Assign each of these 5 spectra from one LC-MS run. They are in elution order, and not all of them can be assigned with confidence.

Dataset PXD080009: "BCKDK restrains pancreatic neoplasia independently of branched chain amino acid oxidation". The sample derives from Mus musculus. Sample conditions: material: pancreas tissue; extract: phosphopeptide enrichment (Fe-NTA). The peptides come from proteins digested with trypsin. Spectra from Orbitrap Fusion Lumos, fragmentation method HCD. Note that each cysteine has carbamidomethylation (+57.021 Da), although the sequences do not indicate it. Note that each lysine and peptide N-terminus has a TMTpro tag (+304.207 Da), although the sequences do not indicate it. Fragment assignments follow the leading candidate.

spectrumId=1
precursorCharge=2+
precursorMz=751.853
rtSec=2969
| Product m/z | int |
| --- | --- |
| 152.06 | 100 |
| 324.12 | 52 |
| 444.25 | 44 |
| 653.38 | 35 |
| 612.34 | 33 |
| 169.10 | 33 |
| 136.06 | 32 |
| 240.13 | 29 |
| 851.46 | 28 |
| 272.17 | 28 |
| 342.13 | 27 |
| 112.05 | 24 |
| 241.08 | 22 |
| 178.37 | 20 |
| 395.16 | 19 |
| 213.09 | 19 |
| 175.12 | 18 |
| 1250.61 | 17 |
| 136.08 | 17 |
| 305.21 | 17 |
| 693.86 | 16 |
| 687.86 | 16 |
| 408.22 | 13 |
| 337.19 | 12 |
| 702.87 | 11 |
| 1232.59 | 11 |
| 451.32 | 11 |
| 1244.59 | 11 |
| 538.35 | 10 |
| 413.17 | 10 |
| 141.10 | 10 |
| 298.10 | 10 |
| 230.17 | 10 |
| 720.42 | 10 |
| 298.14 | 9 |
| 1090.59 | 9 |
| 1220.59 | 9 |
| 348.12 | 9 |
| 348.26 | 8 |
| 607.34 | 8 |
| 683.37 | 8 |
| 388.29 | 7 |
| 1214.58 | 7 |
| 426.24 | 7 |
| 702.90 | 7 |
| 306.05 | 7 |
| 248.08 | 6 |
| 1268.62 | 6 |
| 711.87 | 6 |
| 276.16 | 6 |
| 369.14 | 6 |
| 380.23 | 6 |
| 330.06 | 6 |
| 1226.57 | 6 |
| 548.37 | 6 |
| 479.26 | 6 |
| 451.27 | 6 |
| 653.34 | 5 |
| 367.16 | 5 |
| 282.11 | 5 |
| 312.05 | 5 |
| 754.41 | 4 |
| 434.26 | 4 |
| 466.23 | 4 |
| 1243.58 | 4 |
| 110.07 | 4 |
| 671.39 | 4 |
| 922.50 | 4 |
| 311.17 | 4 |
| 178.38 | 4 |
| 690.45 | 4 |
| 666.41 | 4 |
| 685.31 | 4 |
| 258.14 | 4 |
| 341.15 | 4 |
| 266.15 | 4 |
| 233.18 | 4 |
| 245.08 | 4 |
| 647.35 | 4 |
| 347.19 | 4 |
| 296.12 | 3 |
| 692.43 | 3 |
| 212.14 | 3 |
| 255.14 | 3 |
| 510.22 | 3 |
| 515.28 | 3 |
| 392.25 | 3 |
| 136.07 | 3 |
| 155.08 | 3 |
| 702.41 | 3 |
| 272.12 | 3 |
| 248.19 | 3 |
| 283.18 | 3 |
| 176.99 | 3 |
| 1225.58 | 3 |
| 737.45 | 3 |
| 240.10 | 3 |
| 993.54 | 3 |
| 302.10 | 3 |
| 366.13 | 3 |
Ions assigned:
175.12 y1+ +R
272.17 y2+ +P
392.25 b1+ +S
607.34 b3+ +QS
720.42 b4+ +L
255.14 y2-NH3+
685.31 y6-H3PO4+
702.41 b4-H2O+
692.43 a4+
702.87 precursor-H3PO4++
305.21 tag ion
Peptide call: SQSLPCSS[+79.9663]PR [50%]; else SQSLPCS[+79.9663]SPR [10%]; else something unlisted [40%]
The fragments leave the site open.

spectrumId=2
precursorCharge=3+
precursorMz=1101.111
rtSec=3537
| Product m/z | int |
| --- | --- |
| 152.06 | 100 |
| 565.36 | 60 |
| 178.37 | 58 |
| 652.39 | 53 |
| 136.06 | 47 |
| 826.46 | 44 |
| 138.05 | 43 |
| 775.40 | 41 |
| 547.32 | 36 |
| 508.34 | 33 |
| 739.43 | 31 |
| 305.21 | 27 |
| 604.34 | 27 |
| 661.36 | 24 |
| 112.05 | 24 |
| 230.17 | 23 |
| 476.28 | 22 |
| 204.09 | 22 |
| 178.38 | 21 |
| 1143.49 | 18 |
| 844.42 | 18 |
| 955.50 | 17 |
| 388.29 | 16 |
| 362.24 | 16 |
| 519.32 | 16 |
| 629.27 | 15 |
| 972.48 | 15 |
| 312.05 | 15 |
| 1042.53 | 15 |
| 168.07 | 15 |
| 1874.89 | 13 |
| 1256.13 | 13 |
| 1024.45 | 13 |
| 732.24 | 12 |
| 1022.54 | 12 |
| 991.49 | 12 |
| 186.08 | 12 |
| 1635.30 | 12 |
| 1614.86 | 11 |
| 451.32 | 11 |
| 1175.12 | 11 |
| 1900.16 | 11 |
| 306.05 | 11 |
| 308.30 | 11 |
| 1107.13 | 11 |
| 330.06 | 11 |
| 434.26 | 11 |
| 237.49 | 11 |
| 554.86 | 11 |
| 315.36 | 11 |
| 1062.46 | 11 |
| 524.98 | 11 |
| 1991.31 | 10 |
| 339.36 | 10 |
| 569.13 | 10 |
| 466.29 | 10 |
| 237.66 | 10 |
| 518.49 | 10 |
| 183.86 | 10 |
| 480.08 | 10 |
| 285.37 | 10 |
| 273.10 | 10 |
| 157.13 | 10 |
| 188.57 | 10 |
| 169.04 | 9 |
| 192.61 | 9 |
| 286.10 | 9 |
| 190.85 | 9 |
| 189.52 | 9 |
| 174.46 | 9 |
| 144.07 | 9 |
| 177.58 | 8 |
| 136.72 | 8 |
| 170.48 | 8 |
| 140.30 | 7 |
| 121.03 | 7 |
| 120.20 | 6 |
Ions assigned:
451.32 y1+ +K
508.34 y2+ +G
565.36 y3+ +G
652.39 y4+ +S
739.43 y5+ +S
826.46 y6+ +S
955.50 y7+ +E
1042.53 y8+ +S
362.24 b1+ +G
476.28 b3+ +GG
547.32 b4+ +A
604.34 b5+ +G
661.36 b6+ +G
775.40 b7+ +N
844.42 b8-H3PO4+
519.32 a4+
305.21 tag ion
Peptide call: GGGAGGNS[+79.9663]DS[+79.9663]DNIDSTDCNSESSSGGK isolated at M+1 [35%]; else GGGAGGNS[+79.9663]DSDNIDS[+79.9663]TDCNSESSSGGK isolated at M+1 [25%]; else GGGAGGNSDS[+79.9663]DNIDS[+79.9663]TDCNSESSSGGK isolated at M+1 [15%]; else GGGAGGNS[+79.9663]DSDNIDST[+79.9663]DCNSESSSGGK isolated at M+1 [10%]
The fragments leave the site open.

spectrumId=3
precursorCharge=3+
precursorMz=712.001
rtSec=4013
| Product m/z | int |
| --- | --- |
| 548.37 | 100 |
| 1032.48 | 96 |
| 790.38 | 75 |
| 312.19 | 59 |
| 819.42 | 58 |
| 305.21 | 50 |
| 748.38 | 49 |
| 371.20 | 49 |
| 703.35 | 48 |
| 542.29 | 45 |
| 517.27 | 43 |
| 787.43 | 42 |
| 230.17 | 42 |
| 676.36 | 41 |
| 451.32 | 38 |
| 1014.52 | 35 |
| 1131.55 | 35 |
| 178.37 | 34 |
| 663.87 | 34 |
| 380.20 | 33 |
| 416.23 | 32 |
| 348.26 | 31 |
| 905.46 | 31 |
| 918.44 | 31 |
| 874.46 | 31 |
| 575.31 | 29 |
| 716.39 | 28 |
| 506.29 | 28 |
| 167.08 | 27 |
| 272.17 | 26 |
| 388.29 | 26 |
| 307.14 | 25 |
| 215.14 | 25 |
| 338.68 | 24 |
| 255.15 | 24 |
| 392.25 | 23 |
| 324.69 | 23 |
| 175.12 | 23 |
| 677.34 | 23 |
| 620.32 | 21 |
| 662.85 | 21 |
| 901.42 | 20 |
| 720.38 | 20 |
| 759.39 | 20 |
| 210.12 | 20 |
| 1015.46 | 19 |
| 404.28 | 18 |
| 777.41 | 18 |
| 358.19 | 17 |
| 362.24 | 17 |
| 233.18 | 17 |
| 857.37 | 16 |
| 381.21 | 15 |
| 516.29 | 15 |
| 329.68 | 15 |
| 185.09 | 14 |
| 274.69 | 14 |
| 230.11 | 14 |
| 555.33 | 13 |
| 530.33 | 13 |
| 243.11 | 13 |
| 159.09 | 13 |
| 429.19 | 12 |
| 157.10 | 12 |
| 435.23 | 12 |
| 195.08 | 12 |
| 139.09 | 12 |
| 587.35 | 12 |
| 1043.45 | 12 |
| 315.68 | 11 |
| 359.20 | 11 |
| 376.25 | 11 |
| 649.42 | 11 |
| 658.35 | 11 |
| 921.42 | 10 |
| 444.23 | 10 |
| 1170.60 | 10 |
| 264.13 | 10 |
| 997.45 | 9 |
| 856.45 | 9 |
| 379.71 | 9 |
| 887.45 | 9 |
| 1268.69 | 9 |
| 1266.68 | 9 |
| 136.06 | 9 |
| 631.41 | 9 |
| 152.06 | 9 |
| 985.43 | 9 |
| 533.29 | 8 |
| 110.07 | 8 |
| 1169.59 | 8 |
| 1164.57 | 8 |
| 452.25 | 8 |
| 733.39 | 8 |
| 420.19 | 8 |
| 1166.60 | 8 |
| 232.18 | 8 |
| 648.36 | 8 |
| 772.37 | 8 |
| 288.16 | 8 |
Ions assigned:
175.12 y1+ +R
272.17 y2+ +P
359.20 y3+ +S
416.23 y4+ +G
517.27 y5+ +T
703.35 y6+ +W
790.38 y7+ +S
918.44 y8+ +Q
1032.48 y9+ +N
1131.55 y10+ +V
392.25 b1+ +S
506.29 b2+ +N
255.15 y2-NH3+
772.37 y7-H2O+
901.42 y8-NH3+
1015.46 y9-NH3+
575.31 b3-H3PO4+
676.36 b4-H3PO4+
777.41 b5-H3PO4+
857.37 b5-H2O+
905.46 b6-H3PO4+
985.43 b6-H2O+
159.09 imm(W)
305.21 tag ion
Peptide call: SNS[+79.9663]TTQVNQSWTGSPR [98%]

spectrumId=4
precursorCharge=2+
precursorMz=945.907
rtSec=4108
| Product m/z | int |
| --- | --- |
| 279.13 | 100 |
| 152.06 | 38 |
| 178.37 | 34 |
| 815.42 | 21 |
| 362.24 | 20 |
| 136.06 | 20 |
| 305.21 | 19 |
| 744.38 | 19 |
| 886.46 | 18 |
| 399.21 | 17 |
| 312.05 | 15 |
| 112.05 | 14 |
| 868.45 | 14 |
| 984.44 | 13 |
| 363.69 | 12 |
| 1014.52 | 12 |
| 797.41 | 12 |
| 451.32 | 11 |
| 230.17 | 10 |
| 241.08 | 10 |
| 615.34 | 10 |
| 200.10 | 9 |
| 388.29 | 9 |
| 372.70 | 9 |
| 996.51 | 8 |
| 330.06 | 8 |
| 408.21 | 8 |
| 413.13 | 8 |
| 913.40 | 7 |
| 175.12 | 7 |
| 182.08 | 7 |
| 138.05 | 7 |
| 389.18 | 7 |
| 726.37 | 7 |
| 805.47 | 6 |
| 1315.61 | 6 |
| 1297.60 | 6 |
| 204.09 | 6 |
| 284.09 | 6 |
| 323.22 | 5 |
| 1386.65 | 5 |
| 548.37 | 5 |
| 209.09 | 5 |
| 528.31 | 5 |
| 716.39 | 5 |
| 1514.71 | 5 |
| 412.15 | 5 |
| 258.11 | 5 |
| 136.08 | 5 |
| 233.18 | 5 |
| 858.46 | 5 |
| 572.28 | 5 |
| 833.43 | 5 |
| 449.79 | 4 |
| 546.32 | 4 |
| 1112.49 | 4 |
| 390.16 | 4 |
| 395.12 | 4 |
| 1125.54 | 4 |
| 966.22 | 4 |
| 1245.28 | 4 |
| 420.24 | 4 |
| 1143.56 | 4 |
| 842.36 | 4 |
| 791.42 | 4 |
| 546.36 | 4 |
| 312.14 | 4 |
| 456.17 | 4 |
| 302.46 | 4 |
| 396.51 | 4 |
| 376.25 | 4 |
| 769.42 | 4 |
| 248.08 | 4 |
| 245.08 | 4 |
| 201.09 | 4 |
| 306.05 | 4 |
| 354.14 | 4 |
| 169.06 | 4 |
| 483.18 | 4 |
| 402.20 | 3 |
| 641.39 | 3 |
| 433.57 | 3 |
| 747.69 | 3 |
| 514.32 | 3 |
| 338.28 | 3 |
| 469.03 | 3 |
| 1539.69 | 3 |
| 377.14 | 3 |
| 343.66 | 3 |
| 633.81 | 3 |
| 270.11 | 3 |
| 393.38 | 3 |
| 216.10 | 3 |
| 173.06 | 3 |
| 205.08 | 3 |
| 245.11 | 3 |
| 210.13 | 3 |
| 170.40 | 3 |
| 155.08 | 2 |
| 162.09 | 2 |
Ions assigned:
182.08 y1+ +Y
279.13 y2+ +P
362.24 b1+ +G
546.32 b3+ +PS
842.36 b5+ +S[+79.9663]E
913.40 b6+ +A
984.44 b7+ +A
1112.49 b8+ +Q
389.18 y3-H2O+
390.16 y3-NH3+
528.31 b3-H2O+
615.34 b4-H3PO4+
744.38 b5-H3PO4+
815.42 b6-H3PO4+
886.46 b7-H3PO4+
1014.52 b8-H3PO4+
1143.56 b9-H3PO4+
1315.61 b11-H3PO4+
1386.65 b12-H3PO4+
1514.71 b13-H3PO4+
136.08 imm(Y)
305.21 tag ion
Peptide call: GPSS[+79.9663]EAAQEGDAQPY [85%]; else GPS[+79.9663]SEAAQEGDAQPY [15%]
The fragments leave the site open.

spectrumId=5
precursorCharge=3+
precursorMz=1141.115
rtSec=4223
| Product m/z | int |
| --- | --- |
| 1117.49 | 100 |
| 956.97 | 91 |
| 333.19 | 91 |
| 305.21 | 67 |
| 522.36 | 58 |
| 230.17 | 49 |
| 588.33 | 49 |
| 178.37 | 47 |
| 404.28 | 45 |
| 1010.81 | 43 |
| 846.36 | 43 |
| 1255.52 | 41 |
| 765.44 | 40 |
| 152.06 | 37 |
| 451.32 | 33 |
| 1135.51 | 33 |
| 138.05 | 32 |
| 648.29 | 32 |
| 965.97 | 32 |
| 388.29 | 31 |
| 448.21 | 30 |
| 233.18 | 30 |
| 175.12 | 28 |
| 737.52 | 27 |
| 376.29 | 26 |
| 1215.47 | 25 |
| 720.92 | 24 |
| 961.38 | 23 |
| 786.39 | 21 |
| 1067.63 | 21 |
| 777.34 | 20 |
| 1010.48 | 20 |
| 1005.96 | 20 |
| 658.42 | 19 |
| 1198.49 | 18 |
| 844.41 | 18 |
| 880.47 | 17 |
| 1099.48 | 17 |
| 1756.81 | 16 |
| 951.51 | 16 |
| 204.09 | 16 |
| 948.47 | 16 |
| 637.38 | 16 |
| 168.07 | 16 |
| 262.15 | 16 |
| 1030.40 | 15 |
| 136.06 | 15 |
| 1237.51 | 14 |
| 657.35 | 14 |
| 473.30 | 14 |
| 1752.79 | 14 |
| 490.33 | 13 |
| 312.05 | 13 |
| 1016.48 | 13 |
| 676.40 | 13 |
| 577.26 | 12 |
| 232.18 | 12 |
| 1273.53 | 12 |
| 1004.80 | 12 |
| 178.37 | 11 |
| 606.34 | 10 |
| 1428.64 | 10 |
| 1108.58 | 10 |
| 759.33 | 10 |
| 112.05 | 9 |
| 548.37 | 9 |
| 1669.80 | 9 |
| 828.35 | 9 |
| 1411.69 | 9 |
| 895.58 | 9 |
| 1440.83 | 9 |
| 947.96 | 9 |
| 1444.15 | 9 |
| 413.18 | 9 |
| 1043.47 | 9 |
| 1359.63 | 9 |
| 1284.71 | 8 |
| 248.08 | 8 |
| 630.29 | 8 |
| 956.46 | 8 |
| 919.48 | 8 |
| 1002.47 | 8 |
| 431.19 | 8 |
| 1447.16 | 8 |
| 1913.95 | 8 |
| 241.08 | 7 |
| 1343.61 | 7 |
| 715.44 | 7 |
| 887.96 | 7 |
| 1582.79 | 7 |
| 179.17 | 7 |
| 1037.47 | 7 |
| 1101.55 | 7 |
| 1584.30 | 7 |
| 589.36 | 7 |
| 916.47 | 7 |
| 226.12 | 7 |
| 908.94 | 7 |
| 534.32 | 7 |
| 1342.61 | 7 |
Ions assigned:
175.12 y1+ +R
262.15 y2+ +S
333.19 y3+ +A
448.21 y4+ +D
577.26 y5+ +E
648.29 y6+ +A
777.34 y7+ +E
404.28 b1+ +V
606.34 b3+ +SD
431.19 y4-NH3+
630.29 y6-H2O+
759.33 y7-H2O+
846.36 y8-H3PO4+
961.38 y9-H3PO4+
1005.96 y16-H3PO4++
473.30 b2-H2O+
588.33 b3-H2O+
1215.47 b8-H3PO4+
376.29 a1+
226.12 internal-GPA
658.42 internal-PQK
715.44 internal-PQKG
305.21 tag ion
Peptide call: VSDS[+79.9663]ES[+79.9663]EDPQKGPAS[+79.9663]DS[+79.9663]EAEDASR [40%]; else VS[+79.9663]DSES[+79.9663]EDPQKGPAS[+79.9663]DS[+79.9663]EAEDASR [30%]; else VS[+79.9663]DS[+79.9663]ESEDPQKGPAS[+79.9663]DS[+79.9663]EAEDASR [15%]; else VS[+79.9663]DS[+79.9663]ES[+79.9663]EDPQKGPASDS[+79.9663]EAEDASR [10%]
The fragments leave the site open.